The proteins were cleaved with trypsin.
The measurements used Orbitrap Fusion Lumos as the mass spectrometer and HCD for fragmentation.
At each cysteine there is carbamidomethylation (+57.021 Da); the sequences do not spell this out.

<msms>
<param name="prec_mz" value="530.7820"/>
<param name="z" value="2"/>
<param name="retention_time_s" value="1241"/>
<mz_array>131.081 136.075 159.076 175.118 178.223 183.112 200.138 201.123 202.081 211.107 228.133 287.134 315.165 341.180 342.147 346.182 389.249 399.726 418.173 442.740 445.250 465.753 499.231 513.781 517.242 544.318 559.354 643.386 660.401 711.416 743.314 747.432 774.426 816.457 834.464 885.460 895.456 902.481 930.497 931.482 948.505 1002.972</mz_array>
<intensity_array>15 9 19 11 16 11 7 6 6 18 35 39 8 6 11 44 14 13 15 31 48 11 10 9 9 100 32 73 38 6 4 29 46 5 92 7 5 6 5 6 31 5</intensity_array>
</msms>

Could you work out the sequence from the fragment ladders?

The uncharged mass of the precursor at m/z 530.7820 (2+) is 1059.549 Da.

y ions read from the C-terminal end; the starting point is water plus a proton (19.018):
y1 175.118: +156.100 = R
y3 346.182: +171.064 = possibly G + N
y4 445.250: +99.068 = V
y5 544.318: +99.068 = V
y6 643.386: +99.068 = V
y7 774.426: +131.040 = M
y8 902.481: +128.055 = Q
Final y -> MH+: 158.08 = possibly A + S, or G + T

b ladder from the N-terminus, baseline proton = 1.007:
b2 159.076: +158.069 = possibly A + S, or G + T
b3 287.134: +128.058 = Q
b4 418.173: +131.039 = M
b5 517.242: +99.069 = V

Result: [158.069 Da]QMVVV[171.064 Da]R, incomplete where a mass is shown.

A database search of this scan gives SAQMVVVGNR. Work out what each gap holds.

SA accounts for the 158.069 gap (calc. 158.069).
GN accounts for the 171.064 gap (calc. 171.064).
Its calculated mass is 1059.550 Da, and the precursor gives 1059.549.

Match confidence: confident, 99%
Assignments: y5 544.318, y6 643.386, y4 445.250, y7 774.426, y3 346.182, b3 287.134, b2 159.076, b4 418.173, a2 131.081, y1 175.118, b5-H2O 499.231, b5 517.242, y8-NH3 885.460, y8 902.481
Probably co-isolated: INSSTGIITR (2+, m/z 531.30): b2 228.133, b3 315.165, y3 389.249, y5 559.354, y6 660.401, y7 747.432, y8 834.464, y9 948.505